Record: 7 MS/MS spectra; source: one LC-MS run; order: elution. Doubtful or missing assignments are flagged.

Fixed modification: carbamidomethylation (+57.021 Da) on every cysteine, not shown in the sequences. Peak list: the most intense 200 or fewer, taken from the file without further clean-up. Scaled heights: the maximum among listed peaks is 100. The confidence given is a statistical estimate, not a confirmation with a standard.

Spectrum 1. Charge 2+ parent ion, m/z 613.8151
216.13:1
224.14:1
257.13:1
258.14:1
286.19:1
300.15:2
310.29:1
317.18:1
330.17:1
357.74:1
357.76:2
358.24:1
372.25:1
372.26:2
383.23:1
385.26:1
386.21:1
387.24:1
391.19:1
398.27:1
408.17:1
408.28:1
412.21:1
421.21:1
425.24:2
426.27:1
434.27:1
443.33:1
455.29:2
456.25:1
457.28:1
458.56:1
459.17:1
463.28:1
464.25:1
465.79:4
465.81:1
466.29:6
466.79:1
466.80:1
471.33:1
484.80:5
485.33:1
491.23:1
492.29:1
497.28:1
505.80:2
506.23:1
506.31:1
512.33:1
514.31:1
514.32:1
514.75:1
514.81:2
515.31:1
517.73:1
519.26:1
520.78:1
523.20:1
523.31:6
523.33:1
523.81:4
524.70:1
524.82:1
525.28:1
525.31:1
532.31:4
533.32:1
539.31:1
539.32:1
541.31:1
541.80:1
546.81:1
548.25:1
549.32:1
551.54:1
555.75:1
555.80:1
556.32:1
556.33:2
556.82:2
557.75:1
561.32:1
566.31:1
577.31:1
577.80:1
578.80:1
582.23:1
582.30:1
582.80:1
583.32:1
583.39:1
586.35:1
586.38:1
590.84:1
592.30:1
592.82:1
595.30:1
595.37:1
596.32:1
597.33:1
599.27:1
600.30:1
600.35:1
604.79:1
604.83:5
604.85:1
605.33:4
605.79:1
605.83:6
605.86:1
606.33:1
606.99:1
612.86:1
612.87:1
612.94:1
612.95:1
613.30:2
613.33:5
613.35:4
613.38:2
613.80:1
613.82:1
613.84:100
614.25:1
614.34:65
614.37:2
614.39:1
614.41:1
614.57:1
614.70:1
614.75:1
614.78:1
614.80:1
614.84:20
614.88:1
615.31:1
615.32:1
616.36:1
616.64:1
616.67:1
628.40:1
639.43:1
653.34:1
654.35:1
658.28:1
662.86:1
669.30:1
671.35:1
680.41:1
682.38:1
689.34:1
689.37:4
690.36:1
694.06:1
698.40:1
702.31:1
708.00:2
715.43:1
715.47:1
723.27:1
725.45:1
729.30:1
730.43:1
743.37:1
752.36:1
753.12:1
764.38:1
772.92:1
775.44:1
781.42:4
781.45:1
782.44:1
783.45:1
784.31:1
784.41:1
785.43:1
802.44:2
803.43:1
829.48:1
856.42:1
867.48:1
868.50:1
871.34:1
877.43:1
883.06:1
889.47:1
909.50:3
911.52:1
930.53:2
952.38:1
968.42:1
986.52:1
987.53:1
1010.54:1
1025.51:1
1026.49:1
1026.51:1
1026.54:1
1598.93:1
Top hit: DTTKKDLKDY (0.98)
Fragment ions: 300.15: b3-H2O, 408.17: y3-NH3, 425.24: y3, 465.79: b8++, 505.80: y8++, 523.31: b9++, 604.83: precursor-H2O++, 653.34: y5, 671.35: b6-H2O, 689.37: b6, 690.36: b6 M+1, 781.42: y6, 785.43: b7-NH3, 802.44: b7, 803.43: b7 M+1, 909.50: y7, 930.53: b8, 1010.54: y8

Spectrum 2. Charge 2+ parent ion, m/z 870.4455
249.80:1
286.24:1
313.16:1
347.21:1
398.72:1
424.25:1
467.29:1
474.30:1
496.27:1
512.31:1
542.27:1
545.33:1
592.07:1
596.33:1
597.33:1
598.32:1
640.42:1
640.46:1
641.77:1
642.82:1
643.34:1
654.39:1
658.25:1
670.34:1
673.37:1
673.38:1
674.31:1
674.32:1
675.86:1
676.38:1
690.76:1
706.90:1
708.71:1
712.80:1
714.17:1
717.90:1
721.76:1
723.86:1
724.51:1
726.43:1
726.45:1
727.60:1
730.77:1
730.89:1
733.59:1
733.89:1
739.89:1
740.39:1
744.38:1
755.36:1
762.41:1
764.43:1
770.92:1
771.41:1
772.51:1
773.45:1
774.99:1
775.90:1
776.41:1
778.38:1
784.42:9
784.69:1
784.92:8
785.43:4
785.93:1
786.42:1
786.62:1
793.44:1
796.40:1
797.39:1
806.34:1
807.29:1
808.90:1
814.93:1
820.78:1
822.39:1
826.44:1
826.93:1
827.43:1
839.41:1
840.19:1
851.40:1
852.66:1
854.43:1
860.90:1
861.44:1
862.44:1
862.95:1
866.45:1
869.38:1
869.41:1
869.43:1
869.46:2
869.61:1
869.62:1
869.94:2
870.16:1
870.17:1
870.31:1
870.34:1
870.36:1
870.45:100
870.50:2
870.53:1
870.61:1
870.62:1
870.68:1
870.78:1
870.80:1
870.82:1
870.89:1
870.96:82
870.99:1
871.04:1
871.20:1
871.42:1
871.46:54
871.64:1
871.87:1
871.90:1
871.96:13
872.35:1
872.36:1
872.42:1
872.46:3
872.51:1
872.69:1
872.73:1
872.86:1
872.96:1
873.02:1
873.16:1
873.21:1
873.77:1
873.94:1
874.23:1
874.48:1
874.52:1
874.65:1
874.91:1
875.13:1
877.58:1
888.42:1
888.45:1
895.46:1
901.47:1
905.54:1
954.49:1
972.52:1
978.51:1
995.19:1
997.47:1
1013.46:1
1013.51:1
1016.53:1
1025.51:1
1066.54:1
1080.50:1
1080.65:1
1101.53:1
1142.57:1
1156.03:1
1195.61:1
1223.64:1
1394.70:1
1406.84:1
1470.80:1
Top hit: TAPPGSKEAEVQAKQQA (0.95)
Fragment ions: 424.25: b5, 474.30: y4, 545.33: y5, 598.32: b12++, 673.37: y6, 755.36: y7-NH3, 784.42: y15++, 822.39: b9-NH3, 839.41: b9, 861.44: precursor-H2O++, 901.47: y8, 972.52: y9, 1101.53: y10, 1195.61: b12

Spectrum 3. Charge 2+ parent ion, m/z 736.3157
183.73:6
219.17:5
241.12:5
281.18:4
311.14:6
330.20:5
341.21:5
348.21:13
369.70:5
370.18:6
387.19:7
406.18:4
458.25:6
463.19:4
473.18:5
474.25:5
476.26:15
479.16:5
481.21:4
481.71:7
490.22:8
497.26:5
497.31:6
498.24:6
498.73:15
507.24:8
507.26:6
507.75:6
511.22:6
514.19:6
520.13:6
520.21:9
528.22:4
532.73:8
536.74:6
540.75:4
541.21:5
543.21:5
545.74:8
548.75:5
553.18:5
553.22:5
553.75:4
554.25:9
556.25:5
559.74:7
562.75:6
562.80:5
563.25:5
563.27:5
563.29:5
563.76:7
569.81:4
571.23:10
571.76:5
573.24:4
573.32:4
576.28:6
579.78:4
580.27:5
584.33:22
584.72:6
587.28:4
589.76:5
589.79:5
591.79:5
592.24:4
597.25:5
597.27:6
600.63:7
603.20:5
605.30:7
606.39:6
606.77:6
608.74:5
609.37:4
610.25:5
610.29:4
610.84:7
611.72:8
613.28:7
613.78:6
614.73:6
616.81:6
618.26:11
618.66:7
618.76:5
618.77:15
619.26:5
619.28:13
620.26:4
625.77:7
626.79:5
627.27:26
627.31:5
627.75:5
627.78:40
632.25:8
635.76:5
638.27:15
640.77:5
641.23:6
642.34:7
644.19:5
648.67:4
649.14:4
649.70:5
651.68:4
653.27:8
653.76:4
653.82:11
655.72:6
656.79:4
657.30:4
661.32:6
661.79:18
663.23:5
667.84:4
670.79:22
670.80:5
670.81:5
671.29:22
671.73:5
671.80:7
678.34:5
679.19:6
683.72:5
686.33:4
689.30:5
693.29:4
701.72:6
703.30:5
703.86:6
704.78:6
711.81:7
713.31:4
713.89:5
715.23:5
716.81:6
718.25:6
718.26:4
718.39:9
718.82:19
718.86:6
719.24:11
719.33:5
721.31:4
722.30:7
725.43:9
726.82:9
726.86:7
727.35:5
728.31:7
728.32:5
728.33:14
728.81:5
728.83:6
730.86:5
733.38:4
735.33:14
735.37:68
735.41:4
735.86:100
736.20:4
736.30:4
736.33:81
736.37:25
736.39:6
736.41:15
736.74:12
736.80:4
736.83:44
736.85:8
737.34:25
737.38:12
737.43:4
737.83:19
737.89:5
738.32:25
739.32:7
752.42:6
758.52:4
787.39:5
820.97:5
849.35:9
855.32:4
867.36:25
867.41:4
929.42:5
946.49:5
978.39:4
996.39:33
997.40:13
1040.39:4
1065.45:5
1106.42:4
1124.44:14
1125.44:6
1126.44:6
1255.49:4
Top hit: EENHQTQEQESL (0.98)
Fragment ions: 219.17: y2, 241.12: b2-H2O, 348.21: y3, 476.26: y4, 498.73: b8++, 605.30: y5, 610.25: a5, 627.27: b10++, 638.27: b5, 670.79: b11++, 721.31: b6-H2O, 722.30: b6-NH3, 727.35: precursor-H2O++, 733.38: y6, 849.35: b7-H2O, 867.36: b7, 978.39: b8-H2O, 996.39: b8, 997.40: b8 M+1, 1106.42: b9-H2O, 1124.44: b9, 1125.44: b9 M+1

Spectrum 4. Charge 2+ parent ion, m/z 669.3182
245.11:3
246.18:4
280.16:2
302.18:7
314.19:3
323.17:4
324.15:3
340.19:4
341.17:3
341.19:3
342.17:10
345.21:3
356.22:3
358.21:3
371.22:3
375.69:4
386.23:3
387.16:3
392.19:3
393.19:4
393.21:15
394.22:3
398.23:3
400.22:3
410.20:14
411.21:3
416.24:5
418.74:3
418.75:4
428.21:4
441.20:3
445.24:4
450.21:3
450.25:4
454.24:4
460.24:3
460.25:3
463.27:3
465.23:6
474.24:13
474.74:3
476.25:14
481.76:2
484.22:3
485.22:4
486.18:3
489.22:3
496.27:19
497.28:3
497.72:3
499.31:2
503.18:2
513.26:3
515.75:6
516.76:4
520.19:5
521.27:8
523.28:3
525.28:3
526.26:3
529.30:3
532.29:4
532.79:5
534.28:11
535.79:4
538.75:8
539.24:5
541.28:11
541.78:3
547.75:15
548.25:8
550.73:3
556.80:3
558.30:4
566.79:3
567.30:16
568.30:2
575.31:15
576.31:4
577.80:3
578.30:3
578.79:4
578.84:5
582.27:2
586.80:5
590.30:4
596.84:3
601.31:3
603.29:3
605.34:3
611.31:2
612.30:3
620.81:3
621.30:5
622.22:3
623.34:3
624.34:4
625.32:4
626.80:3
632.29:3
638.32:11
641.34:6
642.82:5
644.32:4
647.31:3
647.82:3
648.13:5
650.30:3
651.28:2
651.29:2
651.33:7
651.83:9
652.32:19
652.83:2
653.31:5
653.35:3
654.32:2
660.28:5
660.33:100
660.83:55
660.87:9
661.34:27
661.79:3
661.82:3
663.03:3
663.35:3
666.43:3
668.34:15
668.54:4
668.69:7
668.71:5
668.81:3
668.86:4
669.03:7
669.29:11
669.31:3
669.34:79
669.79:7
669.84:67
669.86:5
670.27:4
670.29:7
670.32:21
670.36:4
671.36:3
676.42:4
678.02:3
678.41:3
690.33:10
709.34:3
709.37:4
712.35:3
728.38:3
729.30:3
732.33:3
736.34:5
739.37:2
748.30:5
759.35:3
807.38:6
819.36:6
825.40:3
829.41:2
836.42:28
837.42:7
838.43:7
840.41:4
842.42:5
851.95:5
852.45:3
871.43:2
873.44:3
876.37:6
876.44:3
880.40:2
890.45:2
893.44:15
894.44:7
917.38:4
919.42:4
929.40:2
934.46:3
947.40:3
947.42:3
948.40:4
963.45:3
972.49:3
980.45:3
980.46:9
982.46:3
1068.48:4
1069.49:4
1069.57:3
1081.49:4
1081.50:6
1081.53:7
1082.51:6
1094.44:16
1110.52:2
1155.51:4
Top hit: QQTSGPATAKDSF (0.99)
Fragment ions: 340.19: b3-H2O, 358.21: b3, 428.21: b4-NH3, 445.24: b4, 474.24: a5, 484.22: b5-H2O, 485.22: b5-NH3, 496.27: y4, 497.28: y4 M+1, 541.28: y11++, 567.30: y5, 568.30: y5 M+1, 582.27: b6-NH3, 652.32: b7-H2O, 660.33: precursor-H2O++, 739.37: y7, 825.40: b9-NH3, 836.42: y8, 837.42: y8 M+1, 842.42: b9, 893.44: y9, 894.44: y9 M+1, 980.46: y10, 1081.53: y11

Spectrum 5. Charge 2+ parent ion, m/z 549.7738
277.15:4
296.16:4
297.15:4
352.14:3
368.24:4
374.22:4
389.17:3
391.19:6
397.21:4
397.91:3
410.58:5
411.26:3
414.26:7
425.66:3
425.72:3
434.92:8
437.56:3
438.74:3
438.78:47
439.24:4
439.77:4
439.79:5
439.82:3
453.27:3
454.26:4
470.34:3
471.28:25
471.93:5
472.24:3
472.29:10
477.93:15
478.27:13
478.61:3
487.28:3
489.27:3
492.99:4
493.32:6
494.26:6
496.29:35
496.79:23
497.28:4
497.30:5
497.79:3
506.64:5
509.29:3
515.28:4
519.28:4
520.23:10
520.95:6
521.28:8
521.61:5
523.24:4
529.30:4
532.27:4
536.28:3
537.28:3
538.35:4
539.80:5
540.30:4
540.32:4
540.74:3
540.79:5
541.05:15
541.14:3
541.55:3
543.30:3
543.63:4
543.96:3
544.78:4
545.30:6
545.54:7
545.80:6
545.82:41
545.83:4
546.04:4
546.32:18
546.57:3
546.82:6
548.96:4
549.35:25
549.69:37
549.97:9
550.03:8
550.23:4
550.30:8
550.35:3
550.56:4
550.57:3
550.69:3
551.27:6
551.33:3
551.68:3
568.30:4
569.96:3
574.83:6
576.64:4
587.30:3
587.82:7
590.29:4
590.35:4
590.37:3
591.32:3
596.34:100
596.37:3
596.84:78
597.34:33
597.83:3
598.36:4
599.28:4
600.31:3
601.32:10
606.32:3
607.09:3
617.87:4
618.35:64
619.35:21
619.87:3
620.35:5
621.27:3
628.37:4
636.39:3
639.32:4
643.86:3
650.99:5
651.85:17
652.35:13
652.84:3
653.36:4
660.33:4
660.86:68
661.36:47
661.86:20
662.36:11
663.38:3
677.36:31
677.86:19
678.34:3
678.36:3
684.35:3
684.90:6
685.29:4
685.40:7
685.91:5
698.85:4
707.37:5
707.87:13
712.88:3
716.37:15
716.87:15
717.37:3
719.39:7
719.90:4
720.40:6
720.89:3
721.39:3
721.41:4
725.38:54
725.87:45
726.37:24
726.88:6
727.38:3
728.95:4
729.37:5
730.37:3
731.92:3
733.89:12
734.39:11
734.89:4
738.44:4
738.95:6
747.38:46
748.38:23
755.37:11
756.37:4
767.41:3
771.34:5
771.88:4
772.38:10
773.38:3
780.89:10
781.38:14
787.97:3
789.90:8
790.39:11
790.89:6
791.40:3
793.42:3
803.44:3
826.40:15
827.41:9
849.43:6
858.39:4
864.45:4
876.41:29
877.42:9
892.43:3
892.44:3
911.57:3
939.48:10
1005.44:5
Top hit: unknown

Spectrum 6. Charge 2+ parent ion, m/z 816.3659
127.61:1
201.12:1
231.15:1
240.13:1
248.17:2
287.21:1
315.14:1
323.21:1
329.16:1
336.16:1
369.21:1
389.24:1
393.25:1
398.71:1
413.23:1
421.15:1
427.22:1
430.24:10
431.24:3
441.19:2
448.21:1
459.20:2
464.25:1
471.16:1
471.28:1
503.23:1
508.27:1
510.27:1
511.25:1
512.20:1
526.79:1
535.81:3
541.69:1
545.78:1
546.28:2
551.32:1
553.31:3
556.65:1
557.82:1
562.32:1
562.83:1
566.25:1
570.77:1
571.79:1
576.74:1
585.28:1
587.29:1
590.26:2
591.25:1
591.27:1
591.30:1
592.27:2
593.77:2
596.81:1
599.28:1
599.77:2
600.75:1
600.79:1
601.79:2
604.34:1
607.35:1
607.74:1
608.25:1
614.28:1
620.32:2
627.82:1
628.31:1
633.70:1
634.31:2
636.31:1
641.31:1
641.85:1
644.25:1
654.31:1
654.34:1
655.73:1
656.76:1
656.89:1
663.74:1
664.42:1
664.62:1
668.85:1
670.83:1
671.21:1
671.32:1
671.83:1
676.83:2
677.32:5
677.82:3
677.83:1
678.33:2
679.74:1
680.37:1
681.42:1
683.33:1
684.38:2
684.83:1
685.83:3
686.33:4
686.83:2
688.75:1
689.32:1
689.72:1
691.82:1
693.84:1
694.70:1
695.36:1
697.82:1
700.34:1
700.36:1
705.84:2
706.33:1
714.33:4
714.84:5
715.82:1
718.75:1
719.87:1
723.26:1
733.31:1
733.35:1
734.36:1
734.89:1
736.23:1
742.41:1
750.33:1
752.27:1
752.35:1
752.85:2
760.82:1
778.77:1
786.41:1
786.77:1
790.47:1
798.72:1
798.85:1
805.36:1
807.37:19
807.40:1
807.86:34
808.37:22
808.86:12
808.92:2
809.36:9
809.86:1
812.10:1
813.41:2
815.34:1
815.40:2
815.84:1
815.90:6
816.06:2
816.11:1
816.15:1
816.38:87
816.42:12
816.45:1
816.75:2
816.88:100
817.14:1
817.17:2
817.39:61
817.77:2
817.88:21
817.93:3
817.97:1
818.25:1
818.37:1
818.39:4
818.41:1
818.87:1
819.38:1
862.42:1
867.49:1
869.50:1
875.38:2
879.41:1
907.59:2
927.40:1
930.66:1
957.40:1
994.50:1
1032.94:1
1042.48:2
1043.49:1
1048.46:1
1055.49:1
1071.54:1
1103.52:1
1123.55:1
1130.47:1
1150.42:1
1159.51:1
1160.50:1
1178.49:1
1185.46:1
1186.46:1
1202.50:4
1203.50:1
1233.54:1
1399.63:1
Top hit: no peptide assigned

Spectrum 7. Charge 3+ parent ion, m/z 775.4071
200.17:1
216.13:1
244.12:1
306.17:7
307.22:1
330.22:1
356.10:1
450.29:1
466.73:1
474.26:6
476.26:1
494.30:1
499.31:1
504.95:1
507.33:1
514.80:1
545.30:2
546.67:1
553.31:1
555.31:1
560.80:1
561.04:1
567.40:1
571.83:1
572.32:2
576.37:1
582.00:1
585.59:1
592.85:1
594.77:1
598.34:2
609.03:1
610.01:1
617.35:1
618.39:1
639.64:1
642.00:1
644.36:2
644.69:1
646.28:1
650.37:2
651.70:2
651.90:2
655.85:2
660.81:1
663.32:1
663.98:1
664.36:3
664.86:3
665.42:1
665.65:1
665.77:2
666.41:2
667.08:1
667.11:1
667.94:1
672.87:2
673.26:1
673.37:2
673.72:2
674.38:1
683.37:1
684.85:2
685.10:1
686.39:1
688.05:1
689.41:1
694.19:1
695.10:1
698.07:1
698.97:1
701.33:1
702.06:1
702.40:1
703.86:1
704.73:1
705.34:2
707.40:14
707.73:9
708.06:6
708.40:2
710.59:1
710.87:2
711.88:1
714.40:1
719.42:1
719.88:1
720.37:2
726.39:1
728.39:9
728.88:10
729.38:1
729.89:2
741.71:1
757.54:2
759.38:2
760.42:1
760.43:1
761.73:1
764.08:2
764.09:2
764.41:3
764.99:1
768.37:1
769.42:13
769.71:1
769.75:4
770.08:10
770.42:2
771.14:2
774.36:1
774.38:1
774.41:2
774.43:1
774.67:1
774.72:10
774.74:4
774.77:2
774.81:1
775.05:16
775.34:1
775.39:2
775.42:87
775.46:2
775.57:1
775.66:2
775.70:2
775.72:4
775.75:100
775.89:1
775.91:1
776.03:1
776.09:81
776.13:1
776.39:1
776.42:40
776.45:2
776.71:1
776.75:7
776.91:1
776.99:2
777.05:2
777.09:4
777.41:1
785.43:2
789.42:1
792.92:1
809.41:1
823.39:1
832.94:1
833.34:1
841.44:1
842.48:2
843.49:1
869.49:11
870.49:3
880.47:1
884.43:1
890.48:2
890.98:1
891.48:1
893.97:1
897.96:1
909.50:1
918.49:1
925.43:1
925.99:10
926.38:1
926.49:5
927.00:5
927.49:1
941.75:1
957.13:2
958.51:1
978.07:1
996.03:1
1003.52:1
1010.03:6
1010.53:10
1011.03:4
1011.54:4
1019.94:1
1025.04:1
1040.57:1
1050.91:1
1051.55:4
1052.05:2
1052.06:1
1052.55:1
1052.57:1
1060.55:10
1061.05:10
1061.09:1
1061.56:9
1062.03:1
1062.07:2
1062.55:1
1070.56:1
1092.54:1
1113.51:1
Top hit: NAGEKKLTGGANWQPKVAPATW (0.90)
Fragment ions: 306.17: y2, 474.26: y4, 545.30: y5, 644.36: y6, 664.36: b13++, 684.85: y12++, 707.73: b21+++, 728.39: b14++, 769.42: precursor-H2O+++, 842.48: b8, 843.49: b8 M+1, 869.49: y8, 870.49: y8 M+1, 890.48: b17++, 925.99: b18++, 1010.53: b20++, 1060.55: b21++

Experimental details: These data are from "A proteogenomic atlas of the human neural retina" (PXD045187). Organism of origin: Homo sapiens. Proteogenomic atlas of the healthy human neural retina, combining long-read RNA sequencing, whole-genome sequencing and shotgun proteomics to find novel transcript and protein isoforms. Neural retina from three donors without visual impairment was digested with several proteases to maximise coverage and searched against a custom database of predicted novel open reading frames. Retina homogenised, reduced/alkylated, in-solution digestion with trypsin, chymotrypsin or LysC+AspN; Evosep One C18 (30 samples/day), timsTOF Pro 2, positive mode dda-PASEF. Recorded for this sample: material: neural retina; clinical group: healthy (no visual impairment). Peptides were generated by digestion with chymotrypsin. Instrument for these spectra: timsTOF Pro 2. Fragments were measured at unit resolution, so match them within 0.5 m/z.